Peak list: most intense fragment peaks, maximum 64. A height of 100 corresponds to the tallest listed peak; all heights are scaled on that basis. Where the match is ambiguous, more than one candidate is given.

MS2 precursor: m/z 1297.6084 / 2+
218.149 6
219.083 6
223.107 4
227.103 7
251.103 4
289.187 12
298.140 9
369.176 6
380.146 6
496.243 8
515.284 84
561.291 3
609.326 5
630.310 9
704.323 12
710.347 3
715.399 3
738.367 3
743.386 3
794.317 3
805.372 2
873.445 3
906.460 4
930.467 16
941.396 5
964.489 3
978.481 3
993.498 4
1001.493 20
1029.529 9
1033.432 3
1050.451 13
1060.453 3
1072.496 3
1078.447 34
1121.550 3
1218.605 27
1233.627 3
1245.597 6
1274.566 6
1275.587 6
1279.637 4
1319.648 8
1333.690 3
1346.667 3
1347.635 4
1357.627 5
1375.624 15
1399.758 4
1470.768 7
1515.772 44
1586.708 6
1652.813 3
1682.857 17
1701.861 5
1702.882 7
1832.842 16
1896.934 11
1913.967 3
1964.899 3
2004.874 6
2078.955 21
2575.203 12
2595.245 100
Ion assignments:
873.445 y8
930.467 y9 +G
1029.529 y10 +V
1245.597 y12 +TD
1346.667 y13 +T
738.367 y14++ +E
1832.842 y17 +PME
2004.874 y19 +GD
219.083 b2 +M(ox)A
1586.708 y15-H2O
Suggested sequence: M(ox)AGLTVGDPMEETTDVGPLSSEQGR isolated at M+1 [0.80] or none of these [0.20]

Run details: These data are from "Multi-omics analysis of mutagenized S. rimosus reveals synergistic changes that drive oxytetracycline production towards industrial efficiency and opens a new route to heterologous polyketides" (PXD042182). Species: Streptomyces rimosus subsp. rimosus. The sample: material: cells. For digestion, trypsin was used. Instrument: Q Exactive HF. Fragment m/z values are singly charged equivalents where a charge could be assigned, and as recorded otherwise.